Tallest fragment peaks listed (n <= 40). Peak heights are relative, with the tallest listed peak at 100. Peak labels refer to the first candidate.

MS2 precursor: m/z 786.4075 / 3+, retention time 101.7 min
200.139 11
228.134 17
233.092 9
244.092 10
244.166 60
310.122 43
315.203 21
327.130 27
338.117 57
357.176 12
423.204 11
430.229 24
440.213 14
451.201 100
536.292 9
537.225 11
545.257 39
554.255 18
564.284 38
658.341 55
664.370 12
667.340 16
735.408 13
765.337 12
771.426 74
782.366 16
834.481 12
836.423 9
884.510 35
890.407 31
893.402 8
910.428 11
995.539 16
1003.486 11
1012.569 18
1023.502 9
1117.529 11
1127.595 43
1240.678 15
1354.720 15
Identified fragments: 244.166 y2, 315.203 y3, 430.229 y4, 545.257 y5, 658.341 y6, 771.426 y7, 884.510 y8, 1012.569 y9, 1127.595 y10, 1240.678 y11, 1354.720 y12, 338.117 b2, 451.201 b3, 564.284 b4, 890.407 b7, 1003.486 b8, 1117.529 b9, 995.539 y9-17, 310.122 a2, 423.204 a3, 536.292 a4, 200.139 int. NL-28, 228.134 int. NL, 244.092 int. DQ, 327.130 int. PDN, 357.176 int. LDQ, 440.213 int. LPDN, 554.255 int. PDNLN, 667.340 int. PDNLNL
Leading candidate: C[+71.0371]YILPDNLNLDQLLIDDAPK
Est. probability: 75%
Competing matches: anything else - 25%

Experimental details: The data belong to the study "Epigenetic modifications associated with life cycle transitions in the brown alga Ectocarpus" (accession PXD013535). The sample derives from Ectocarpus siliculosus. The sample: strain: Ec32; material: histones from isolated nuclei; extract: acid-extracted histones, SDS-PAGE gel band, protease digest. The sample was digested using trypsin. The measurements used Q Exactive HF-X as the mass spectrometer and HCD for fragmentation.